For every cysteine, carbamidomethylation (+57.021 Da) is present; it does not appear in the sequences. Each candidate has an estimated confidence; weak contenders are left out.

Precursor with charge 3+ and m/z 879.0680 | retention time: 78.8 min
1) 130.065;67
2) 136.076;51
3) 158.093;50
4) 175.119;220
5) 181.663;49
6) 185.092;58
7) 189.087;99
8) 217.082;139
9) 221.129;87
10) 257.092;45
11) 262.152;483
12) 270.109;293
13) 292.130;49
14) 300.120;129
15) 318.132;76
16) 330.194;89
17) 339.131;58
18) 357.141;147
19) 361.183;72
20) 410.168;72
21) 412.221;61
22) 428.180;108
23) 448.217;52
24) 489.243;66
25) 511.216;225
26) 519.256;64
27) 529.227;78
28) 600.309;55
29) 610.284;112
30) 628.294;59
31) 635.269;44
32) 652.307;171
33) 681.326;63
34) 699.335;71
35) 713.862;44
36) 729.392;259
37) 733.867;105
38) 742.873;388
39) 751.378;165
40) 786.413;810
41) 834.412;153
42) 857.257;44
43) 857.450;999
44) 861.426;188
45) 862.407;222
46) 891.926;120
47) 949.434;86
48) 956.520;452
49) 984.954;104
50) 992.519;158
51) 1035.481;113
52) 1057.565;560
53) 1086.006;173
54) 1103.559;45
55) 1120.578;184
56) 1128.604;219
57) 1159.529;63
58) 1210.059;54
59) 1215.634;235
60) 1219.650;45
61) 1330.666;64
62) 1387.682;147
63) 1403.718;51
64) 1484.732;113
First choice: SETFTTADDNQPSVQIQVYQGER plus a sodium ion in place of a proton (+21.982 Da), site not determined 90%
Source protein: Chaperone protein DnaK (dnaK, P9WMJ9) | Position in protein: 397-419 | Organism: Mycobacterium tuberculosis
Interpreted peaks: 136.08 is imm Y | 158.09 is y1-NH3 | 175.12 is y1 | 189.09 is a2 | 217.08 is b2 | 300.12 is b3-H2O | 318.13 is b3 | 361.18 is y3 | 412.22 is internal QPSV | 448.22 is internal VYQG | 489.24 is y4 | 519.26 is internal QVYQ | 652.31 is y5 | 751.38 is y6 | 861.43 is y7-H2O | 862.41 is y7-NH3 | 891.93 is y15^2 | 949.43 is y16^2 | 984.95 is y17^2 | 992.52 is y8 | 1035.48 is y18^2 | 1086.01 is y19^2 | 1103.56 is y9-NH3 | 1120.58 is y9 | 1159.53 is y20^2 | 1210.06 is y21^2 | 1219.65 is y10 | 1403.72 is y12

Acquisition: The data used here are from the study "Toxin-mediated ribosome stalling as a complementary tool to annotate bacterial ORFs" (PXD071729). The specimen is from Mycobacterium tuberculosis H37Rv. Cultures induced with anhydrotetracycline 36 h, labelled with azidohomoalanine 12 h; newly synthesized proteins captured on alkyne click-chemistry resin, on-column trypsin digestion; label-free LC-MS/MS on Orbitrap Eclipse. The digesting enzyme was trypsin. The mass spectrometer was Orbitrap Eclipse.